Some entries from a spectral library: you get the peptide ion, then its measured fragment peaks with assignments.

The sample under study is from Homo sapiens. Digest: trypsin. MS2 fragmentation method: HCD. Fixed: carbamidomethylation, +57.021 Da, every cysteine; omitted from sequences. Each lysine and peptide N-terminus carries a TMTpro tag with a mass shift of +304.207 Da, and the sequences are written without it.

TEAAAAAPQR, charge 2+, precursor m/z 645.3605
158.092 764 [y1-NH3]
175.119 4764 [y1]
226.118 1787
227.844 2639
230.170 1065
286.150 839 [y2-NH3]
305.213 813 [cleaved tag]
323.224 847
366.177 733
383.203 3067 [y3-NH3]
400.229 1302 [y3]
406.261 870 [b1]
471.266 751 [y4]
535.303 1082 [b2]
606.339 1018 [b3]
636.855 1219
677.376 1282 [b4]
685.380 775
748.414 1075 [b5]
749.415 1128
753.361 2079
755.412 1024 [y8]
756.414 1652
819.453 1053 [b6]
820.453 1820
885.458 1696
890.488 1292 [b7]
891.491 2536
986.504 701
1061.548 1446
1112.550 1704
1116.559 883
1118.571 965
1128.578 3371
1129.574 9403
1130.575 10000
1132.584 4741
1133.585 6486
1134.588 6745
1135.592 8295
Confidence: 0.99